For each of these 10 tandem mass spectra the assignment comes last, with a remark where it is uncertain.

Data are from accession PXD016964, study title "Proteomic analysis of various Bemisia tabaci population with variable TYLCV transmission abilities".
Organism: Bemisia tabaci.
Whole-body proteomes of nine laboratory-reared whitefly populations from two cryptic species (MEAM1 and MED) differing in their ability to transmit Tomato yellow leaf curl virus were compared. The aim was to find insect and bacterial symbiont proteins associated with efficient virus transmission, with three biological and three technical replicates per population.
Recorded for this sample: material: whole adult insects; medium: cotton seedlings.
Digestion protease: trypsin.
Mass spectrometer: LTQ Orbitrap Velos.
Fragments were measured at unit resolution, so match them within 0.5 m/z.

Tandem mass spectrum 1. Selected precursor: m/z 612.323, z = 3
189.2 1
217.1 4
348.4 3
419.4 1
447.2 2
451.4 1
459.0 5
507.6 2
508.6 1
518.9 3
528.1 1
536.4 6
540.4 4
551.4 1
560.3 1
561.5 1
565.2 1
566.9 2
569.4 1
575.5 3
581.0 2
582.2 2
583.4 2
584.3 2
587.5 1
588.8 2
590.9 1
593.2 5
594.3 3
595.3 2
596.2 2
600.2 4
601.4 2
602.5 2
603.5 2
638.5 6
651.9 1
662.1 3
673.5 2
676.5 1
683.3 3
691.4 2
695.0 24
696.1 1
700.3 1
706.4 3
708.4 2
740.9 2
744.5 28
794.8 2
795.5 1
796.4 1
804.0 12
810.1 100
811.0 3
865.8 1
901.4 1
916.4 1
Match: SEMVLDLTSDLNELKK 90%
Protein: Rho GDP-dissociation inhibitor 3 (BEMITA_LOCUS4574, A0A9P0EZA9)
Location: 85-100
Residues the ladder does not order: S1-E2, M3-V4, L7-D10, L11-K16
Labelled peaks: 217.1 is b2; 447.2 is b4; 581.0 is y10++; 638.5 is y11++; 695.0 is y12++; 744.5 is y6; 810.1 is y14++

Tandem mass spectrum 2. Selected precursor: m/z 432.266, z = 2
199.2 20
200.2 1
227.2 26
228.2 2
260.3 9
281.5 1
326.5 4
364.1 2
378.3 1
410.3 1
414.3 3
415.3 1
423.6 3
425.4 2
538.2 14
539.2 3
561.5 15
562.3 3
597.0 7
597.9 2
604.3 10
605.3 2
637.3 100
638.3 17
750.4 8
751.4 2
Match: ILVYDLK 80%; else something else 20%
Labelled peaks: 199.2 is a2; 227.2 is b2; 260.3 is y2; 538.2 is y4; 539.2 is y4 iso1; 604.3 is b5; 605.3 is b5 iso1; 637.3 is y5; 638.3 is y5 iso1; 750.4 is y6; 751.4 is y6 iso1

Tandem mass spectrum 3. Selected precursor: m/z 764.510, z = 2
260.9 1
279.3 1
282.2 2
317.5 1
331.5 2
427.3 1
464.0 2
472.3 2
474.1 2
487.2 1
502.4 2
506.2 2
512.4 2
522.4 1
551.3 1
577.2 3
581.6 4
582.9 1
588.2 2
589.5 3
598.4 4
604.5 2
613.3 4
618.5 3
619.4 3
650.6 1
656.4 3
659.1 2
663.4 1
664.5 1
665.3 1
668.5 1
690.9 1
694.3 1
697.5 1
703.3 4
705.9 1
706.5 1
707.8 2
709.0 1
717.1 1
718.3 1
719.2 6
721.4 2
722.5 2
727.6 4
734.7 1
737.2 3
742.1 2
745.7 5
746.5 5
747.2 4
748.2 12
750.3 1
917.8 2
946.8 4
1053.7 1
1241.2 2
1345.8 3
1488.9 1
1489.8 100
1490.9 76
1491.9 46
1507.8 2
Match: unidentified

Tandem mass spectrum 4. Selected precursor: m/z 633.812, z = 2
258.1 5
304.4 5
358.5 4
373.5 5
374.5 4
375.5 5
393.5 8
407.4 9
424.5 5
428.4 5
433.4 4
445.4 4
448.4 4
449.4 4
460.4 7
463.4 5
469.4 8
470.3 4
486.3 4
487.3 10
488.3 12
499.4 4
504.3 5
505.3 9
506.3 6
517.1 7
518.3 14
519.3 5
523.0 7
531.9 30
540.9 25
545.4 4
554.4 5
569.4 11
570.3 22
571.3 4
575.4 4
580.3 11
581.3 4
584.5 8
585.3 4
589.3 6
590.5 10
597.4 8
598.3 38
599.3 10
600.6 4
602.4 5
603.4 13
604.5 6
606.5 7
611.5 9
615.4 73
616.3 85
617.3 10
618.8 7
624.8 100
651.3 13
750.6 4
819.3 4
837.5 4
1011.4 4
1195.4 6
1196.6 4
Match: no reliable match

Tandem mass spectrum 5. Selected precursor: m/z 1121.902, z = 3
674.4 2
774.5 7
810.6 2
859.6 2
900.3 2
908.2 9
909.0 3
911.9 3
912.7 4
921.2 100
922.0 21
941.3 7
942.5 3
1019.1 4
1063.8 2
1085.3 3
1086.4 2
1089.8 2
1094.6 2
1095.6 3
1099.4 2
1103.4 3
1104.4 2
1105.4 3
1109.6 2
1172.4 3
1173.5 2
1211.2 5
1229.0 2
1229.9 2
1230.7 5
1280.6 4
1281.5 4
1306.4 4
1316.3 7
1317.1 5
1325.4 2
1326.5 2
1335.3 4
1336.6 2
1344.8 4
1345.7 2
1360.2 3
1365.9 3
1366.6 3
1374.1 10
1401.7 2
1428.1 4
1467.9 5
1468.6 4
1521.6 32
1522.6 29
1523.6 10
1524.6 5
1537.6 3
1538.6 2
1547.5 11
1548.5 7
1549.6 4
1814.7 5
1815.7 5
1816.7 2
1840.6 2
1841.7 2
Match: unidentified

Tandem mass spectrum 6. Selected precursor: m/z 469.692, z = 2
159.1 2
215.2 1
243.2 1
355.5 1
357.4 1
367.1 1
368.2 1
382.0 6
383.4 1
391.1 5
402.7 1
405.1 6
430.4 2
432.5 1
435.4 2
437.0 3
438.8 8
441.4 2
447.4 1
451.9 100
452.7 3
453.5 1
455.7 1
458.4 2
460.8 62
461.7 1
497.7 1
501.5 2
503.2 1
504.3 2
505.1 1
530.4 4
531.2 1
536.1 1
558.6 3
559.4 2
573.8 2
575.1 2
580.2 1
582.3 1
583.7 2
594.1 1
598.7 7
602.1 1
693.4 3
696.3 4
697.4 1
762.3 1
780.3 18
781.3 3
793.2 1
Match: GTSYFC[+45.9877]SK 70%; else something else 30%
Labelled peaks: 159.1 is b2; 460.8 is parent-H2O++; 530.4 is y4; 531.2 is y4 iso1; 693.4 is y5; 780.3 is y6; 781.3 is y6 iso1

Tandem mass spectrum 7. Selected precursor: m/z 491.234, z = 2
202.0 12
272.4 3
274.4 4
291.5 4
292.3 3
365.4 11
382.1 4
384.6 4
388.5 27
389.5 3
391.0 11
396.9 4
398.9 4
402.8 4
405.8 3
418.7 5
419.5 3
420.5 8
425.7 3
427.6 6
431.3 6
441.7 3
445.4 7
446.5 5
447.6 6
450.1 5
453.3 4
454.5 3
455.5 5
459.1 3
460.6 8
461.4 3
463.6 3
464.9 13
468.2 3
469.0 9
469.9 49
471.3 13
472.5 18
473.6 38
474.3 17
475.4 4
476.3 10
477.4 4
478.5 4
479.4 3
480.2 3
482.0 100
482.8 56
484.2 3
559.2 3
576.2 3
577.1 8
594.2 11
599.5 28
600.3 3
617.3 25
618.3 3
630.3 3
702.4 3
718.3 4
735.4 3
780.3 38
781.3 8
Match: SNYQTPSGK 65%; else something else 35%
Labelled peaks: 202.0 is b2; 391.0 is y7++; 482.0 is parent-H2O++; 576.2 is b5-H2O; 577.1 is b5-NH3; 594.2 is b5; 617.3 is y6; 618.3 is y6 iso1; 780.3 is y7; 781.3 is y7 iso1

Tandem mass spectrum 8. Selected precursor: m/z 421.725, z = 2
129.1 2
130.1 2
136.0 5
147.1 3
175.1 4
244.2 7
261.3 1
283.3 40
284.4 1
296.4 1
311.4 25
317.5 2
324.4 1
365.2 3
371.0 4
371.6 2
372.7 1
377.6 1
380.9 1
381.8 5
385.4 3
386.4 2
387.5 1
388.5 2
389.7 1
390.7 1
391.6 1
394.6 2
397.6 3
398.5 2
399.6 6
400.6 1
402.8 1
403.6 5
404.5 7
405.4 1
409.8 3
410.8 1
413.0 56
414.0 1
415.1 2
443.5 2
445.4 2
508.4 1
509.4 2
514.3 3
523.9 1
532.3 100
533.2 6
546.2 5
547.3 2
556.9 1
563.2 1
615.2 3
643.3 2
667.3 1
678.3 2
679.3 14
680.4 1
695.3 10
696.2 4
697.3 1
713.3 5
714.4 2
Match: YFSQGLK 75%; else something else 25%
Labelled peaks: 129.1 is y1-H2O; 147.1 is y1; 283.3 is a2; 413.0 is parent-H2O++; 514.3 is y5-H2O; 532.3 is y5; 533.2 is y5 iso1; 679.3 is y6; 680.4 is y6 iso1

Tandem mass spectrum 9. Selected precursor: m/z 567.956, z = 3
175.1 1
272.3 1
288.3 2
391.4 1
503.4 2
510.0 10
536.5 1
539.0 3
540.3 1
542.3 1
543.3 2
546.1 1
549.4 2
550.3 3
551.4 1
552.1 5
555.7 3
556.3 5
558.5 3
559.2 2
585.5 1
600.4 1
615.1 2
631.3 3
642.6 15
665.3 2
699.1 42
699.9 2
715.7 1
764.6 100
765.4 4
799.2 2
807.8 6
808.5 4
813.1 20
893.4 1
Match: SSMINYLLDNEFKK 99%
Protein: Dynamin-type G domain-containing protein (BEMITA_LOCUS6268, A0A9P0F0W2)
Location: 470-483
Residues the ladder does not order: N5-K14
Labelled peaks: 288.3 is b3-H2O; 510.0 is y12+++; 539.0 is y13+++; 642.6 is y10++; 699.1 is y11++; 764.6 is y12++; 807.8 is y13++

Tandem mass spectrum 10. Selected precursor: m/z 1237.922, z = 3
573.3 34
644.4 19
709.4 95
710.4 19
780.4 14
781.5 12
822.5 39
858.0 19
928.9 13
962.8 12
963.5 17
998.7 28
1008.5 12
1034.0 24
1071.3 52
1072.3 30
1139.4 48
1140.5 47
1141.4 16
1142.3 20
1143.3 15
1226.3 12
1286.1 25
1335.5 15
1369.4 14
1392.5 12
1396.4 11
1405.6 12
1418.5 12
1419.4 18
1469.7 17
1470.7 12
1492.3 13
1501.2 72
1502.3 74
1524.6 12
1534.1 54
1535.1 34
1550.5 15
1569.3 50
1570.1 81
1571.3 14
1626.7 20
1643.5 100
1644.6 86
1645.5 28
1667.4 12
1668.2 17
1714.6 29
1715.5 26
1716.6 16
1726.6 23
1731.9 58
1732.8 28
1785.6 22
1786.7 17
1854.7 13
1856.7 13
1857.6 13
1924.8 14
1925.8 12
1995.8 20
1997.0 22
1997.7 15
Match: RLNLPDAPMMPVGMM[+15.9949]AQAAAPKEEEEEDAPVETK 45%; else RLNLPDAPMMPVGM[+15.9949]MAQAAAPKEEEEEDAPVETK 35%; else RLNLPDAPMMPVGMMAQAAAP[+15.9949]KEEEEEDAPVETK 5%; else something else 15%
Localization is not certain.
Protein: 39S ribosomal protein L12, mitochondrial (BEMITA_LOCUS8063, A0A9P0AET8)
Location: 71-104
Labelled peaks for the leading candidate: 573.3 is y5; 644.4 is y6; 709.4 is b6; 710.4 is b6 iso1; 780.4 is b7; 1008.5 is b9; 1139.4 is b10; 1392.5 is b13; 1418.5 is y26++; 1502.3 is y28++; 1570.1 is b29++; 1668.2 is b31++